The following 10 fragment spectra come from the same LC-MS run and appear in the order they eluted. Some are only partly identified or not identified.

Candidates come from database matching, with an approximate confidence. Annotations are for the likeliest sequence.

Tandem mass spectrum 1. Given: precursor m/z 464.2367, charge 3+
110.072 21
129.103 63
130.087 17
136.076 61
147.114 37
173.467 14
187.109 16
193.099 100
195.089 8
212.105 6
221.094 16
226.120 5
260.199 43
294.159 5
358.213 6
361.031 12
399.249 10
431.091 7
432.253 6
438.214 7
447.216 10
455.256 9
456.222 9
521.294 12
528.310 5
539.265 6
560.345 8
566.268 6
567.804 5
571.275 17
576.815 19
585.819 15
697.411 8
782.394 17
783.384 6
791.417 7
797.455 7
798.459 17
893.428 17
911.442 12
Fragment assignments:
147.11  y1+
260.20  y2+
432.25  y4+
560.35  y5+
697.41  y6+
798.46  y7+
521.29  y9++
585.82  y10++
221.09  b2+
566.27  b10++
129.10  y1-H2O+
130.09  y1-NH3+
576.82  y10-H2O++
193.10  a2+
438.21  int HKGD
110.07  Imm-H
136.08  Imm-Y
Match: GYEGK(+58.01)THKGDIK
ID confidence: 0.75
Not ruled out: none found
Precursor neutral mass: 1389.688 Da

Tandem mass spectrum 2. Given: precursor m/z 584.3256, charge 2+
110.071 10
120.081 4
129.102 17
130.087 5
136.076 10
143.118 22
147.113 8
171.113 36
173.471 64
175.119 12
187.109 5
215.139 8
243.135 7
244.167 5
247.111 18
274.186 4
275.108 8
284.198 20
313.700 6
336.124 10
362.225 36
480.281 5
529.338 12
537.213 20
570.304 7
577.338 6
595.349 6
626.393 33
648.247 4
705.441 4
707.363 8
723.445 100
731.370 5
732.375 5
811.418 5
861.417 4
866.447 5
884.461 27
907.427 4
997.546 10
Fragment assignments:
147.11  y1+
529.34  y4+
626.39  y5+
313.70  y5++
723.45  y6+
362.23  y6++
884.46  y7+
997.55  y8+
171.11  b2+
284.20  b3+
129.10  y1-H2O+
130.09  y1-NH3+
143.12  a2+
247.11  int LC(+58.01)-CO
275.11  int LC(+58.01)
577.34  int PPPVK(+58.01)
Match: AVLC(+58.01)PPPVK(+58.01)K
ID confidence: 0.70
Not ruled out: none found
Precursor neutral mass: 1166.637 Da

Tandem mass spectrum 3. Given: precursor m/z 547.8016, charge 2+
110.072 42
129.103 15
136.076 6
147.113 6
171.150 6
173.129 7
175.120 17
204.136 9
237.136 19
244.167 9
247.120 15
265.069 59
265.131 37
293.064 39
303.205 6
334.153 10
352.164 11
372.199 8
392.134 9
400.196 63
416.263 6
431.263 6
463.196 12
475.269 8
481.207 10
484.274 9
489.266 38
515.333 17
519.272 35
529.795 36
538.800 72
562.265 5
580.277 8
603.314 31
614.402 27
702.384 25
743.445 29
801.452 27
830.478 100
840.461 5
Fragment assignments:
175.12  y1+
416.26  y3+
515.33  y4+
614.40  y5+
743.45  y6+
830.48  y7+
484.27  y8++
265.13  b2+
352.16  b3+
481.21  b4+
580.28  b5+
475.27  y8-H2O++
247.12  b2-H2O+
334.15  b3-H2O+
463.20  b4-H2O+
562.27  b5-H2O+
237.14  a2+
538.80  precursor-H2O++
110.07  Imm-H
Match: (+27.99)-VHSEVVQIR
ID confidence: 0.90
Not ruled out: none found
Chemical formula: C47H79N15O15 | Protein match: Ankycorbin (RAI14, Q9P0K7) | Taxon: Homo sapiens | Precursor neutral mass: 1093.589 Da

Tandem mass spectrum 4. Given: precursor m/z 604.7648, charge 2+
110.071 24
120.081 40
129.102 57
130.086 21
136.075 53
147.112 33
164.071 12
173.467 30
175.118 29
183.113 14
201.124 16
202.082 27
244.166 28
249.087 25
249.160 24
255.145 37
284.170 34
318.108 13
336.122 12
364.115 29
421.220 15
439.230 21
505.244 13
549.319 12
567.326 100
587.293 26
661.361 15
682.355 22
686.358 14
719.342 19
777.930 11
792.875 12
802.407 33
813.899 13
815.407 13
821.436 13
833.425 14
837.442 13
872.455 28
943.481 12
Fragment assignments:
147.11  y1+
284.17  y2+
567.33  y5+
682.36  y6+
249.09  b2+
364.12  b3+
129.10  y1-H2O+
130.09  y1-NH3+
549.32  y5-H2O+
164.07  a1+
336.12  a3+
421.22  int PSVH
110.07  Imm-H
136.08  Imm-Y
Match: (+27.99)-YGDYDPSVHK
ID confidence: 0.85
Not ruled out: none found
Chemical formula: C54H73N13O19 | Protein match: Merlin (NF2, P35240) | Taxon: Homo sapiens | Precursor neutral mass: 1207.515 Da

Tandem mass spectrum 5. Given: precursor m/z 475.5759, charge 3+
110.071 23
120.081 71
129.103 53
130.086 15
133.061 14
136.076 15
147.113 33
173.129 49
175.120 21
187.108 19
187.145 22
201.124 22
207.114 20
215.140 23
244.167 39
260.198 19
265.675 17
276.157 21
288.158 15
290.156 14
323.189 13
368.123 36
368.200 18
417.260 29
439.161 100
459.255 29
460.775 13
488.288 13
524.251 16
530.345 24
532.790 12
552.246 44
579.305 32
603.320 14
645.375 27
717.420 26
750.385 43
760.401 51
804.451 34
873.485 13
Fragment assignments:
147.11  y1+
417.26  y3+
530.35  y4+
265.68  y4++
645.38  y5+
323.19  y5++
760.40  y6+
873.49  y7+
368.12  b3+
439.16  b4+
552.25  b5+
129.10  y1-H2O+
130.09  y1-NH3+
524.25  a5+
110.07  Imm-H
Match: (+27.99)-SHDAIIDDLNRK
ID confidence: 0.90
Not ruled out: none found
Chemical formula: C59H97N19O22 | Protein match: Uveal autoantigen with coiled-coil domains and ankyrin repeats (UACA, Q9BZF9) | Taxon: Homo sapiens | Precursor neutral mass: 1423.706 Da

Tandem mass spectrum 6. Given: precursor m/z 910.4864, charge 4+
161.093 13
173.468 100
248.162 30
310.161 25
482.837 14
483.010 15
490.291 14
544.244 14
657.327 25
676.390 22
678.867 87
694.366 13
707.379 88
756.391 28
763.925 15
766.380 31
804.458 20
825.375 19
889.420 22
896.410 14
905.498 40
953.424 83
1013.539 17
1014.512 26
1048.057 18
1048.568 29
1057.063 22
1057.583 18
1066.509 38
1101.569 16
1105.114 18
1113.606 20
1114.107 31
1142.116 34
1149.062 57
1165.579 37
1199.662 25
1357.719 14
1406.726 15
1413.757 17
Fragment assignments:
248.16  y2+
490.29  y4+
676.39  y6+
804.46  y7+
905.50  y8+
678.87  y10++
1413.76  y11+
707.38  y11++
763.93  y12++
1013.54  b18++
1057.06  b19++
1113.61  b20++
1142.12  b21++
1048.06  b19-H2O++
161.09  a2+
1048.57  b19-H2O++ isotope
1114.11  b20++ isotope
Match: TSSSETEEKKPEKPLILQSLGPK(+226.08)TQSVEITK
ID confidence: 0.40
Not ruled out: none found
Precursor neutral mass: 3637.916 Da

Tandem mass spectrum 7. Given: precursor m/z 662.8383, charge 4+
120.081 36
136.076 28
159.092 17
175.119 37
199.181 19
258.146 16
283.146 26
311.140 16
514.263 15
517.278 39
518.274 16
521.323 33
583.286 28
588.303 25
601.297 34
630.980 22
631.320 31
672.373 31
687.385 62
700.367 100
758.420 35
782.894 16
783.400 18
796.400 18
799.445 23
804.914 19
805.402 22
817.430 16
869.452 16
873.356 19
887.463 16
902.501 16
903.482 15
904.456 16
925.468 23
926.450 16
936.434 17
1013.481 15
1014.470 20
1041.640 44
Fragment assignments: no ion series assigned
Match: unassigned
Precursor neutral mass: 2647.324 Da

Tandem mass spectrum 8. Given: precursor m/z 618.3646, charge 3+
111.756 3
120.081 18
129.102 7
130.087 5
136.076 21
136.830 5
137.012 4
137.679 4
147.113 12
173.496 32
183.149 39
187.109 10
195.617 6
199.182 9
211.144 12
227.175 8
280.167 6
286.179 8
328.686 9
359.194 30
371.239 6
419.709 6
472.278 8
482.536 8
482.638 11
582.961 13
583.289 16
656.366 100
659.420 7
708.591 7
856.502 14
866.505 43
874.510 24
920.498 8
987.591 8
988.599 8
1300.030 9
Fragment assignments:
147.11  y1+
359.19  y3+
472.28  y4+
656.37  y6+
328.69  y6++
866.51  y8+
227.18  b2+
659.42  b5+
874.51  b8+
987.59  b9+
129.10  y1-H2O+
130.09  y1-NH3+
856.50  b8-H2O+
199.18  a2+
183.15  int IP-CO
211.14  int IP
286.18  int VK(+58.01)
120.08  Imm-F
988.60  b9+ isotope
Match: LLVK(+58.01)FGSAIPIPSLPDK
ID confidence: 0.70
Not ruled out: none found
Precursor neutral mass: 1852.072 Da

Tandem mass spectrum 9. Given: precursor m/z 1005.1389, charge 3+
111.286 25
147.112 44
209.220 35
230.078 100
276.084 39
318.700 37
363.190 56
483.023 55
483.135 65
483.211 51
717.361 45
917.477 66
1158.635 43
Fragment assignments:
147.11  y1+
363.19  y3+
717.36  y4+
917.48  y6+
1158.64  y8+
230.08  b2+
Match: DNLAQQSFNMEQANYTIQSLK(+226.08)DTK
ID confidence: 0.40
Not ruled out: none found
Precursor neutral mass: 3012.395 Da

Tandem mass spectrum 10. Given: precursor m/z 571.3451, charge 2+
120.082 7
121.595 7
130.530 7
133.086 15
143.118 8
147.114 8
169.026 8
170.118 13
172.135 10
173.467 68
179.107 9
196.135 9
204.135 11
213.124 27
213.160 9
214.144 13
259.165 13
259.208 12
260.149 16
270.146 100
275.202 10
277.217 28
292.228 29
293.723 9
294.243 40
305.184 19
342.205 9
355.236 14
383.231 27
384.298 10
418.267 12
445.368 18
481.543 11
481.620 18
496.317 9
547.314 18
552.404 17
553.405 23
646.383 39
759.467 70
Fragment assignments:
147.11  y1+
204.14  y2+
305.18  y3+
418.27  y4+
547.31  y5+
646.38  y6+
759.47  y7+
213.12  b2+
270.15  b3+
383.23  b4+
496.32  b5+
355.24  a4+
213.16  int LV
342.21  int LVE
Match: (+27.99)-LAGILVELTGK
ID confidence: 0.90
Not ruled out: none found
Chemical formula: C52H92N12O16 | Protein match: Bifunctional ligase/repressor BirA (birA, P06709) | Taxon: Escherichia coli | Precursor neutral mass: 1140.676 Da

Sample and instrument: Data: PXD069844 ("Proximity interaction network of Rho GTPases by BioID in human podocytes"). The sample is from Homo sapiens. Recorded for this sample: material: immortalized podocytes, streptavidin pulldown; treatment: BioID bait Rac1; genotype: wild type. The digesting enzyme was trypsin. Mass spectrometer: Orbitrap Fusion.